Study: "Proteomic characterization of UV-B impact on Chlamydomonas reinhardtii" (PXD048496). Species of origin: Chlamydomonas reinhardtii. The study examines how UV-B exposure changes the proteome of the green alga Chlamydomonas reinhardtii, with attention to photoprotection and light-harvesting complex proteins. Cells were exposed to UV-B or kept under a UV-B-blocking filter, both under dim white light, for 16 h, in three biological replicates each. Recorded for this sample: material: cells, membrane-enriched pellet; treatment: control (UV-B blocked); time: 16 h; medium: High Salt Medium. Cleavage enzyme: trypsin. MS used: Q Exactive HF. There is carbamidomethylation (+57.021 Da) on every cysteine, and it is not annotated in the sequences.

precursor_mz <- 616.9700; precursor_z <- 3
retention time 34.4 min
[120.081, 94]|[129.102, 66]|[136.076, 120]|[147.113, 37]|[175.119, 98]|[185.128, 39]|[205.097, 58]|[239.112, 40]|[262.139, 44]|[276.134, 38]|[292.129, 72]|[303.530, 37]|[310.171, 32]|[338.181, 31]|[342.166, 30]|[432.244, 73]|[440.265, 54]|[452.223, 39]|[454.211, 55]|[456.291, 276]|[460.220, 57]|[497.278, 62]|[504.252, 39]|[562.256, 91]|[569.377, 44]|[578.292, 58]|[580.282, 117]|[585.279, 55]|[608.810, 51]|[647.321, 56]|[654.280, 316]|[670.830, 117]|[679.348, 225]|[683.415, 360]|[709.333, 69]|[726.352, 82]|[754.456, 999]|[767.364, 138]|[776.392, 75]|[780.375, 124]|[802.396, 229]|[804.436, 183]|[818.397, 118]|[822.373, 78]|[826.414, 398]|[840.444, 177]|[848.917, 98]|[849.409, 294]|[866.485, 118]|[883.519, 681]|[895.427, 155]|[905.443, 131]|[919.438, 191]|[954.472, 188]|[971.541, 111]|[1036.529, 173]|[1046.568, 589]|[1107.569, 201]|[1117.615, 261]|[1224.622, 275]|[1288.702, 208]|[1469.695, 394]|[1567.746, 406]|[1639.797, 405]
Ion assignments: 826.414 [y6]; 654.280 [b6]; 679.348 [y5]; 954.472 [y7]; 895.427 [b8]; 767.364 [b7]; 136.076 [imm(Y)]; 580.282 [y4]; 175.119 [y1]; 120.081 [imm(F)]; 454.211 [b4]; 239.112 [b2]; 452.223 [y3]; 338.181 [y2]
Interpretation: THQSAELQQFVQNYR, 99%
Modifications: none; Molecular formula: C80H121N25O26; Theoretical neutral mass: 1847.8915 Da; Protein match: Protein kinase domain-containing protein (CHLRE_11g481000v5, A0A2K3D8P8); Residues: 351-365; Organism: Chlamydomonas reinhardtii